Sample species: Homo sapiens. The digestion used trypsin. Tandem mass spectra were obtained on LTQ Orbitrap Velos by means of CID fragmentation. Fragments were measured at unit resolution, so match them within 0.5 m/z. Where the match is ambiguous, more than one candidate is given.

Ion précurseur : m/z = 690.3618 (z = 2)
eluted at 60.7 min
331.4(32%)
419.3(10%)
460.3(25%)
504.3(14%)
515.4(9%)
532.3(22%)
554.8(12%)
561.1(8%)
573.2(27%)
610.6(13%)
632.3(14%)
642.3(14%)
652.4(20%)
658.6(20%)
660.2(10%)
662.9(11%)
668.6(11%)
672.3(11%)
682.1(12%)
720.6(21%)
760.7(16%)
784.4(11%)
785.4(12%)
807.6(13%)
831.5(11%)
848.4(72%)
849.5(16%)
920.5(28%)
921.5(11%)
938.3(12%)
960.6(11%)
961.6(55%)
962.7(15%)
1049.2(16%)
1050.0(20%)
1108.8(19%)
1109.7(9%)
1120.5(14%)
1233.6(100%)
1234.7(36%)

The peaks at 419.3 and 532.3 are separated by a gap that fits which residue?
Observed 113.0, residue mass 113.1, matched to leucine or isoleucine (L/I).

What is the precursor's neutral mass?
1378.709 Da = 2 × (m/z − 1.00728).

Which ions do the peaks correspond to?
- y3, 331.4
- y4, 460.3
- y5, 573.2
- y6, 720.6
- y7, 848.4
- y8, 961.6
- y9, 1108.8
- y9²⁺, 554.8
- b4, 419.3
- b5, 532.3
- b6, 660.2
- b7, 807.6
- b8, 920.5
- b10, 1120.5
- b11, 1233.6
- y7-NH3, 831.5
- b6-H2O, 642.3
- a5, 504.3
- y7 iso1, 849.5
- b8 iso1, 921.5
- y8 iso1, 962.7
- y9 iso1, 1109.7
- b11 iso1, 1234.7

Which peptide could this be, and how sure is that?
AAEFLQM(+15.99)LEAIK, very high

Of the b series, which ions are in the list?
b4, b5, b6, b7, b8, b10 and b11.

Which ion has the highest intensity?
m/z 1233.6 = b11; the first 11 residues (AAEFLQMLEAI), charge 1+.

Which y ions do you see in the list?
y3, y4, y5, y6, y7, y8 and y9.

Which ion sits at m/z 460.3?
The ion at m/z 460.3 is y4, corresponding to the last 4 residues (EAIK), charge 1+.